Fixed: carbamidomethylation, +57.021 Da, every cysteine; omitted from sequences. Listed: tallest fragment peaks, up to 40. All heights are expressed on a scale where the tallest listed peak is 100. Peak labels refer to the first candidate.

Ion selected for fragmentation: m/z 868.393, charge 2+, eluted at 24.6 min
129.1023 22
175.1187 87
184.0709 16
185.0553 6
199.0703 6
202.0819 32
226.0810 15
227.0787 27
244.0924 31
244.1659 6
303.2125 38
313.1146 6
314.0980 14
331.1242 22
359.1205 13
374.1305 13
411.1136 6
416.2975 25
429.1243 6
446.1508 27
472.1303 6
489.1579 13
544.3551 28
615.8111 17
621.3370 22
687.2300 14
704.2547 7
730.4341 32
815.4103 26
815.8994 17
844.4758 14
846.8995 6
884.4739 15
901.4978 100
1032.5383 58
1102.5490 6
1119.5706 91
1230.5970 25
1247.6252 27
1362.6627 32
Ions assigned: 175.1187 y1 +R; 303.2125 y2 +K; 416.2975 y3 +I; 544.3551 y4 +Q; 730.4341 y5 +W; 844.4758 y6 +N; 901.4978 y7 +G; 1032.5383 y8 +M; 1119.5706 y9 +S; 1247.6252 y10 +Q; 1362.6627 y11 +D; 374.1305 b3 +[Carbamyl]-SNE; 489.1579 b4 +D; 884.4739 y7-NH3; 1102.5490 y9-NH3; 1230.5970 y10-NH3; 615.8111 y10-NH3++; 227.0787 b2-H2O; 472.1303 b4-NH3; 226.0810 internal NE-H2O; 244.0924 internal NE; 313.1146 internal DQS-H2O; 331.1242 internal DQS; 359.1205 internal NED
Peptide call: [Carbamyl]-SNEDQSMGNWQIKR (very strong)
Chemical formula: C70H110N24O26S
Theoretical neutral mass: 1734.7744 Da
Matched intensity: 76%
Observed mass: 1734.771 Da
Residues the ladder does not order: S1-E3

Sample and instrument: Sample origin: Homo sapiens. Conditions of this sample: material: lung tissue; clinical group: adjacent non-tumor lung; method: label-free LC-MS/MS, Q Exactive, basic reversed-phase fractionation; fraction: bRPLC fraction 09. Proteins were proteolysed with trypsin. Fragmentation was carried out by HCD.